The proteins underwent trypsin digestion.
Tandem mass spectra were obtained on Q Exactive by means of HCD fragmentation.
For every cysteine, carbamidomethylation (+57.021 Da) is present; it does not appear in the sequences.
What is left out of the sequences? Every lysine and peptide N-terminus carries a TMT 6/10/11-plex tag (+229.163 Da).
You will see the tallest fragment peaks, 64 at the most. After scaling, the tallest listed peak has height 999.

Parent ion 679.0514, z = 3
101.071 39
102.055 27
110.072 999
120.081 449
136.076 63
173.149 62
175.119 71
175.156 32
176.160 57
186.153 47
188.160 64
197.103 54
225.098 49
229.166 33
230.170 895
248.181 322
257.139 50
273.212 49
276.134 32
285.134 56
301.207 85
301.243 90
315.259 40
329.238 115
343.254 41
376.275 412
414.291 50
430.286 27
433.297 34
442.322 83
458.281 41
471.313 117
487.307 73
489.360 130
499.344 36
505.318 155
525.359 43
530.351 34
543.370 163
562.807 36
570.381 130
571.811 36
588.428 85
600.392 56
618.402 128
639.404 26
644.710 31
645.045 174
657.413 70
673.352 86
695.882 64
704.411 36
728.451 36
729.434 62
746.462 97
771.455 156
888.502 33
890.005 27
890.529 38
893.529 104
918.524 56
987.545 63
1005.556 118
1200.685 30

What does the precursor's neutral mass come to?
The value is 2034.132 Da, the product of (m/z − 1.00728) and 3.

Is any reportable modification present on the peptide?
No, none to report.

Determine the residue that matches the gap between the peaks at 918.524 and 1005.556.
It works out to 87.032, which fits serine (S) (residue mass 87.032).

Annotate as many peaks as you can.
101.071 (immonium Q) | 102.055 (immonium E) | 110.072 (immonium H) | 120.081 (immonium F) | 197.103 (internal-SH-CO) | 225.098 (internal-SH) | 230.170 (cleaved tag) | 257.139 (internal-HF-CO) | 273.212 (a1) | 276.134 (internal-FQ) | 285.134 (internal-HF) | 301.207 (b1) | 376.275 (y1) | 414.291 (b2) | 471.313 (b3) | 487.307 (y2-H2O) | 505.318 (y2) | 562.807 (b9-H2O 2+) | 570.381 (b4) | 571.811 (b9 2+) | 600.392 (y3-H2O) | 618.402 (y3) | 639.404 (b5-H2O) | 657.413 (b5) | 728.451 (y4-H2O) | 729.434 (y4-NH3) | 746.462 (y4) | 771.455 (b6) | 890.529 (a7) | 893.529 (y5) | 918.524 (b7) | 987.545 (b8-H2O) | 1005.556 (b8)

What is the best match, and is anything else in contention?
#1 ALGVSNFSHFQIEK - 0.99

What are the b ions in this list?
b1, b2, b3, b4, b5, b6, b7, b8 and b9.

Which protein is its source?
Aldo-keto reductase family 1 member B10 (AKR1B10, O60218), residues 156 to 169.

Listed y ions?
y1, y2, y3, y4 and y5.

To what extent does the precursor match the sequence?
Calculated m/z: 679.0507; error: +1.0 ppm.